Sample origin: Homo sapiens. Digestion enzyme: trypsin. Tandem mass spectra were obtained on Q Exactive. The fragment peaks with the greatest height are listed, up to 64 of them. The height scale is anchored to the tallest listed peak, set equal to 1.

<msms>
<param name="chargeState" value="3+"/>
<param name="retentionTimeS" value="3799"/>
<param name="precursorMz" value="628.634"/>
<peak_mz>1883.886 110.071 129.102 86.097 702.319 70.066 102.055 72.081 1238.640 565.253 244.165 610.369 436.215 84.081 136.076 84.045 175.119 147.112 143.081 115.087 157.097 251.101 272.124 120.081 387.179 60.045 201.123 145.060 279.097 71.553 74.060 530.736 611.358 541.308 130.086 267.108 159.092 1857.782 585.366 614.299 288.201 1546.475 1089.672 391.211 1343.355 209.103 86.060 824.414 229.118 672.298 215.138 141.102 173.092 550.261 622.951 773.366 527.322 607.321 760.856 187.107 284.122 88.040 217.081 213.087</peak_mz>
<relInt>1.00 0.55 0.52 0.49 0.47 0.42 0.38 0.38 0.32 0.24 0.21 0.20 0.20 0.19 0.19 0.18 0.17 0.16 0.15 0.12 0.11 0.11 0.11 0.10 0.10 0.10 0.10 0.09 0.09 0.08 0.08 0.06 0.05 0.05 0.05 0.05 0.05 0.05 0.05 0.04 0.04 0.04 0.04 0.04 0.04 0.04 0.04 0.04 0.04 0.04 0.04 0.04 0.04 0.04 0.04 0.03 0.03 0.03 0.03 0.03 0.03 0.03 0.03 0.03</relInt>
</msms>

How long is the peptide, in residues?
Residue count: 17.

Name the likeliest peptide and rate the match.
[Carbamyl]-LLRDPADASEAHESSSR
Confidence in the match: highly likely

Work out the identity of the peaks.
y1 at 175.119, y4 at 436.215, y5 at 565.253, y6 at 702.319, y7 at 773.366, y7(2+) at 387.179, y10(2+) at 530.736, y13(2+) at 672.298, b1 at 157.097, b4 at 541.308, b7 at 824.414, a1 at 129.102, precursor-17(3+) at 622.951, precursor at 1883.886, internal DPA at 284.122, immonium S at 60.045, immonium P at 70.066, immonium E-18 at 84.045, immonium L/I at 86.097, immonium D at 88.040, immonium E at 102.055, immonium H at 110.071

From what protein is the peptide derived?
Secretogranin-1 (CHGB, P05060), residues 85 to 101.

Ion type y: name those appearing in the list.
y1, y4, y5, y6, y7, y10 and y13.